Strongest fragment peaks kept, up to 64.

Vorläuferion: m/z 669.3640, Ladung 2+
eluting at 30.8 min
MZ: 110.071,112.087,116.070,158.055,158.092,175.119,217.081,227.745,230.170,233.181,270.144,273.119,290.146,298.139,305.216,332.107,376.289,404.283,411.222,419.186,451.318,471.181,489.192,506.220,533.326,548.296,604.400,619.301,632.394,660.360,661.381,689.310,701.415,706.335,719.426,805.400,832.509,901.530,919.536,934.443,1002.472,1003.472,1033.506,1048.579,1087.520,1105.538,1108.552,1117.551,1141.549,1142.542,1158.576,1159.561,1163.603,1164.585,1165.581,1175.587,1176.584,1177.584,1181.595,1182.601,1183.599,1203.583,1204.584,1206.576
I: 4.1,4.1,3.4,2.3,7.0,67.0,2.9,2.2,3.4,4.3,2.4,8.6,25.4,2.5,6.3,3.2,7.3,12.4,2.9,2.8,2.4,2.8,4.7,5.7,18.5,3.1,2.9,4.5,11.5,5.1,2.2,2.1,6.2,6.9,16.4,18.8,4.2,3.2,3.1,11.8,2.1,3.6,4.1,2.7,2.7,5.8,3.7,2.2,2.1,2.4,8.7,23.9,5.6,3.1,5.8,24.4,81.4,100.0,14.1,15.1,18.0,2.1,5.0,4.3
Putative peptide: [TMTpro]-VEVSLSEDR - very high
PTMs: a TMTpro tag on the N-terminus | Chemical formula: C50[13C]7H97N13[15N]2O21 | Mass error: -1.8 ppm | Explained intensity: 43% | Bonds covered: 8 of 8 | Taxon: Homo sapiens
Identified fragments: y1 at 175.12, y2 at 290.15, y3 at 419.19, y4 at 506.22, y5 at 619.30, y6 at 706.34, y7 at 805.40, y8 at 934.44, b1 at 404.28, b2 at 533.33, b3 at 632.39, b4 at 719.43, b5 at 832.51, b6 at 919.54, b7 at 1048.58, b8 at 1163.60, y1-NH3 at 158.09, y2-NH3 at 273.12, y4-NH3 at 489.19, y6-NH3 at 689.31, b4-H2O at 701.42, b6-H2O at 901.53, a1 at 376.29, a3 at 604.40, precursor-H2O(2+) at 660.36, internal-SE at 217.08, internal-SED at 332.11, immonium R-NH3 at 112.09, whole tag at 305.22

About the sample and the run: Species of origin: Homo sapiens. Recorded for this sample: material: cells. Proteolytic enzyme: trypsin. Fragmentation was carried out by HCD.